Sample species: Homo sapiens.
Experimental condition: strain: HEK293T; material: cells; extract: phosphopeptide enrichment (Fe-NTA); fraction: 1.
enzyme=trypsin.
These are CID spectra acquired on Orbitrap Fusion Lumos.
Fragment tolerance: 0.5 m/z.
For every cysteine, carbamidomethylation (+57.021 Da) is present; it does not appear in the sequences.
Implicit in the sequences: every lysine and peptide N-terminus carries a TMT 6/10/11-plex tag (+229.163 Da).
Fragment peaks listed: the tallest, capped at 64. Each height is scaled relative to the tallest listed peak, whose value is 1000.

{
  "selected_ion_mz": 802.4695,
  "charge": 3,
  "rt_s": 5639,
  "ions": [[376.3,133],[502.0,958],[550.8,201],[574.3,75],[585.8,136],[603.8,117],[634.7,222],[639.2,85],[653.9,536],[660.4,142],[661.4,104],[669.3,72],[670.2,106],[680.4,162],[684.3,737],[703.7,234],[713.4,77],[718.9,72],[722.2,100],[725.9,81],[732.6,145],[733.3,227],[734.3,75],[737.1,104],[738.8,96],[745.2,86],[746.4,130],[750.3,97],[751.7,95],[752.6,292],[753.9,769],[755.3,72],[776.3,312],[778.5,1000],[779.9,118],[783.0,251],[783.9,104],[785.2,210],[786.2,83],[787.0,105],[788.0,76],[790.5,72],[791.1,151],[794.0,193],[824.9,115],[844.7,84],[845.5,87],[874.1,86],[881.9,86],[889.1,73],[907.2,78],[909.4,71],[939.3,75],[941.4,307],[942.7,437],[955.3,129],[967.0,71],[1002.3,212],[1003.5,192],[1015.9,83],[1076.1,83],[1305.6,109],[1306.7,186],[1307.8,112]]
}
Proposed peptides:
1) AFKQS[+79.9663]PPAVPALGAGVK	95%
Mods: phosphorylation on S5
Calculated monoisotopic mass: 2404.3852 Da
Precursor mass error: +0.6 ppm
Explained intensity: 33%
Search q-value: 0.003
From protein: Tumor protein p73 (TP73, O15350)
Location: 329-345
Observed mass: 2404.387 Da
Order not fixed by the main ion series: A1-Q4, P6-V9, A11-L12, G13-V16
Annotated peaks: 376.3 (y(1)), 502.0 (b(5)-H3PO4^2+), 550.8 (b(5)^2+ or b(6)-H3PO4^2+), 653.9 (y(12)^2+), 660.4 (y(5)), 684.3 (b(9)-H3PO4^2+), 732.6 (b(10)-H3PO4^2+), 733.3 (b(9)^2+), 737.1 (y(13)^2+), 755.3 (y(6)-H2O), 844.7 (y(7)), 941.4 (y(8)), 967.0 (b(16)-H3PO4^2+), 1015.9 (b(16)^2+), 1305.6 (y(12))